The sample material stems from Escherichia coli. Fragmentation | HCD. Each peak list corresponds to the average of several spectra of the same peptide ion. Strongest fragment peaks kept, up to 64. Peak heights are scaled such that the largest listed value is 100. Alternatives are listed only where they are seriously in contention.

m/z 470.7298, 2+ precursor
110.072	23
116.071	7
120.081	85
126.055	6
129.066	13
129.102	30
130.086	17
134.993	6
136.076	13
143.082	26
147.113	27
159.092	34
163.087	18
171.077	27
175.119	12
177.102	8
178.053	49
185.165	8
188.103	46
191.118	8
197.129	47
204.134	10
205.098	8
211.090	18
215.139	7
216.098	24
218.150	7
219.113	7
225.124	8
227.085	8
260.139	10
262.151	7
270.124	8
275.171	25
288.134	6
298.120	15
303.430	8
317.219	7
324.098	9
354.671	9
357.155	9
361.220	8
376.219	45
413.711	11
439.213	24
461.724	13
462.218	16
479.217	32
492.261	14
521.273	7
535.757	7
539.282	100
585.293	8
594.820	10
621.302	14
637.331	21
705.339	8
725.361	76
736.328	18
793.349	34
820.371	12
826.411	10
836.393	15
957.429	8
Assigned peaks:
- 147.113: y1 +K
- 218.150: y2 +A
- 275.171: y3 +G
- 376.219: y4 +T
- 539.282: y5 +Y
- 725.361: y6 +W
- 826.411: y7 +T
- 413.711: y7^2
- 216.098: b2 +NT
- 129.102: y1-H2O
- 130.086: y1-NH3
- 521.273: y5-H2O
- 354.671: y6-NH3^2
- 188.103: a2
- 461.724: prec-H2O^2
- 462.218: prec-NH3^2
- 136.076: Imm-Y
- 159.092: Imm-W
Putative peptide: NTWYTGAK
Estimated confidence: 99%
Runners-up: none close
Protein match: Outer membrane protein A (ompA, P0A910)
Position in protein: 26-33